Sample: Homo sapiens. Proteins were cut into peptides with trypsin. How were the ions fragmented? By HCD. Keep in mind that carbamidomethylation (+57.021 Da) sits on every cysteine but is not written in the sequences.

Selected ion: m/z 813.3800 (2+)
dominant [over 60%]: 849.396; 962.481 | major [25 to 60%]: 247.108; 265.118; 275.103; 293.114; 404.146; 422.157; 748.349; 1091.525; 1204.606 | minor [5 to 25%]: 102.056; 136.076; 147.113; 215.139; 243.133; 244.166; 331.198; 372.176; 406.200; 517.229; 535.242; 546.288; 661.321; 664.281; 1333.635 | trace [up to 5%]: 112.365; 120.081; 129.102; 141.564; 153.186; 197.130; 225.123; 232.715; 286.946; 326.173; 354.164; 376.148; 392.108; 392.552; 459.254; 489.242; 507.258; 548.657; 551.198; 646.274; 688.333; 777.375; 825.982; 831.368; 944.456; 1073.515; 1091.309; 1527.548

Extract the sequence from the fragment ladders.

Precursor: m/z 813.3800; charge: 2+; neutral mass: 1624.745 Da.

y series, read from the C-terminus, beginning at water plus a proton (19.018):
y1 147.113: +128.095 = K
y2 244.166: +97.053 = P
y3 331.198: +87.032 = S
y4 459.254: +128.056 = Q
y5 546.288: +87.034 = S
y6 661.321: +115.033 = D
y7 748.349: +87.028 = S
y8 849.396: +101.047 = T
y9 962.481: +113.085 = L/I
y10 1091.525: +129.044 = E
y11 1204.606: +113.081 = L/I
Subtract the last y ion from the whole peptide (MH+): 421.15 = an unread stretch

The b ions, taken from the N-terminus, build up from a proton (1.007):
b2 293.114: +292.107 = maybe E + Y; order not shown
b3 422.157: +129.043 = E
b4 535.242: +113.085 = L/I
b5 664.281: +129.039 = E
b6 777.375: +113.094 = L/I

These steps get as far as [292.107]ELELTSDSQSPK, leaving the gaps open. Mass does not tell L from I, so L stands for either.

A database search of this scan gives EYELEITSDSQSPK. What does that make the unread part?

Gap 292.107 -> EY (292.106)
Peptide mass: 1624.747 Da (calculated).

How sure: 99%
Fragment ions: 147.113 -> y1, 244.166 -> y2, 331.198 -> y3, 459.254 -> y4, 546.288 -> y5, 661.321 -> y6, 748.349 -> y7, 849.396 -> y8, 962.481 -> y9, 1091.525 -> y10, 1204.606 -> y11, 293.114 -> b2, 422.157 -> b3, 535.242 -> b4, 664.281 -> b5, 777.375 -> b6, 129.102 -> y1-18, 1073.515 -> y10-18, 275.103 -> b2-18, 404.146 -> b3-18, 517.229 -> b4-18, 646.274 -> b5-18, 102.056 -> a1, 265.118 -> a2, 197.130 -> internal-IT-18, 215.139 -> internal-IT, 225.123 -> internal-EL-18, 243.133 -> internal-EL, 354.164 -> internal-ELE-18, 372.176 -> internal-ELE, 406.200 -> internal-YEL, 136.076 -> Imm-Y